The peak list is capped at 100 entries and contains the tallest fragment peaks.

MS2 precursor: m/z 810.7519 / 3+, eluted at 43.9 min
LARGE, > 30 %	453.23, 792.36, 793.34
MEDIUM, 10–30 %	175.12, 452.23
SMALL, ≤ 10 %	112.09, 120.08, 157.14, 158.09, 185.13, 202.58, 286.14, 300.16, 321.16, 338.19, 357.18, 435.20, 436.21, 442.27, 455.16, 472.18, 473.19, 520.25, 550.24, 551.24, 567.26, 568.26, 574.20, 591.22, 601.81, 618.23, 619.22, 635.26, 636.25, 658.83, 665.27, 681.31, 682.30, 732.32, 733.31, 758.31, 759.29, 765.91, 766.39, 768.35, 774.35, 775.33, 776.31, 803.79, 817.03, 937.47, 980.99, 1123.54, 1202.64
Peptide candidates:
1. ALDGISNTQTINPTGLGKDEETR (highly likely)
Modifications: none
Molecular formula: C100H168N30O40
Calculated monoisotopic mass: 2429.2034 Da
Intensity explained: 11%
Cleavages seen: 9 of 22
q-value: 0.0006
Peptide ends: one end was not made by the enzyme
Order not fixed by the main ion series: A1-L2, N7-Q9, T10-I11, P13-T22
Peaks accounted for: imm. R-NH3 at 112.09, a2 at 157.14, y1-NH3 at 158.09, y1 at 175.12, b2 at 185.13, b3 at 300.16, b4 at 357.18, y11++ at 601.81, y12++ at 658.83, y14++ at 765.91, y17++ at 937.47, y18++ at 980.99, y21++ at 1123.54, y11 at 1202.64

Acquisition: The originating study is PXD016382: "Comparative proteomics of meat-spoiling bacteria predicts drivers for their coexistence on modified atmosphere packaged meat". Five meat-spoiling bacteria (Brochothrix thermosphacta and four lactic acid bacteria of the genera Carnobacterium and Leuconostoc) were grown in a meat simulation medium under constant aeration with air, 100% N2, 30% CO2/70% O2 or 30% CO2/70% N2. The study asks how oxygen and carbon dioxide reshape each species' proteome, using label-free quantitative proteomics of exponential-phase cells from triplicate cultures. Sample conditions: material: bacterial cells; medium: meat simulation medium; time: exponential growth phase. Protease: trypsin. Instrument = Q Exactive HF-X; fragmentation = HCD.